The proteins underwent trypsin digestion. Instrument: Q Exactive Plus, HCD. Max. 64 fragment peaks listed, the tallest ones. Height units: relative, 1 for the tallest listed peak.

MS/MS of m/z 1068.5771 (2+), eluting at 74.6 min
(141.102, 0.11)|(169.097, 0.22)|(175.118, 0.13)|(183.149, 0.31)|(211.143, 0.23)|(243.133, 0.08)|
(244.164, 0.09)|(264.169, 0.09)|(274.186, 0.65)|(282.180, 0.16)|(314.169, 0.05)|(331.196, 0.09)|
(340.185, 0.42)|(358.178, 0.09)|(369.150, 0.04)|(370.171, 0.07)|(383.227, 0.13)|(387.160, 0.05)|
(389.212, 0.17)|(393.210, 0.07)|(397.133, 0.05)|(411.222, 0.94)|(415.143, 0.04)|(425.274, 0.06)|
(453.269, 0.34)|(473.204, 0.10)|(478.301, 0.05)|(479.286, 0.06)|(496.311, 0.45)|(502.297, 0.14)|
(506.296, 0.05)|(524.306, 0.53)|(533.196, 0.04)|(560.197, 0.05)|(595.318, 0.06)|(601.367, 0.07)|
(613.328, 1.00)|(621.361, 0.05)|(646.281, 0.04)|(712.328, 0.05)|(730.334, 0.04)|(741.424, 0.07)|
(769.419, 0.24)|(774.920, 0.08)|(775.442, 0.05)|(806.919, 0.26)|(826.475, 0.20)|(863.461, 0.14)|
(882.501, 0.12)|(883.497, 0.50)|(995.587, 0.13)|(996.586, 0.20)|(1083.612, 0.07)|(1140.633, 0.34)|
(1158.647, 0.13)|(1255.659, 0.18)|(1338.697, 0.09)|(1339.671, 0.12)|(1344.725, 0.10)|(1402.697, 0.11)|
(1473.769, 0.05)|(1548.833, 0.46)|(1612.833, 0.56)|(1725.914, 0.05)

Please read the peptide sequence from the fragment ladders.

Neutral mass 2135.140 Da (precursor m/z 1068.5771, 2+).

y series, C-terminal residue first, counted from water plus a proton (19.018):
y1 175.118: +156.100 = R
y2 274.186: +99.068 = V
y3 389.212: +115.026 = D
y4 502.297: +113.085 = L/I
y5 601.367: +99.070 = V
y7 826.475: +225.108 = maybe P + Q; order not shown
y8 883.497: +57.022 = G
y9 996.586: +113.089 = L/I
y10 1083.612: +87.026 = S
y11 1140.633: +57.021 = G
y12 1255.659: +115.026 = D
y13 1402.697: +147.038 = M(+15.99)
y15 1612.833: +210.136 = maybe L/I + P; order not shown
y16 1725.914: +113.081 = L/I
The gap from the last y ion to the whole peptide (MH+) is 410.23, which corresponds to a gap, not read here

b-ion ladder, read starting at the N-terminus, from a single proton (1.007):
b2 169.097: +168.090 = maybe A + P; order not shown
b3 282.180: +113.083 = L/I
b4 411.222: +129.042 = E
b5 524.306: +113.084 = L/I
b6 621.361: +97.055 = P

From b 621.361, y 1402.697 and the neutral mass: 113.10 = L/I

Combined: [gap 168.090]LELPLM[Oxidation]DGSLG[gap 225.108]VLDVR. These steps give only the mass of each gap. L is written for L/I.

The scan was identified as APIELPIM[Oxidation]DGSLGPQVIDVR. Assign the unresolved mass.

168.090 Da is AP, whose residues add up to 168.090.
225.108 Da is PQ, whose residues add up to 225.111.
Calculated mass 2135.130 Da; observed 2135.140 Da.

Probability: 99%
Annotation: 411.222 = b4 | 274.186 = y2 | 1612.833 = y15 | 524.306 = b5 | 883.497 = y8 | 1548.833 = y15-CH4SO | 496.311 = a5 | 340.185 = int PIE | 453.269 = int PIEL | 1140.633 = y11 | 183.149 = int PI-CO | 806.919 = y15^2 | 211.143 = int PI | 169.097 = b2 | 826.475 = y7 | 996.586 = y9 | 1255.659 = y12 | 389.212 = y3 | 282.180 = b3 | 863.461 = y16^2 | 502.297 = y4 | 175.118 = y1 | 383.227 = a4 | 141.102 = a2 | 1402.697 = y13 | 473.204 = int PIM[Oxidation]D | 1338.697 = y13-CH4SO | 264.169 = b3-H2O | 358.178 = int PIM[Oxidation] | 243.133 = int IE | 774.920 = y15-CH4SO^2 | 393.210 = b4-H2O | 1083.612 = y10 | 601.367 = y5 | 621.361 = b6 | 506.296 = b5-H2O | 1725.914 = y16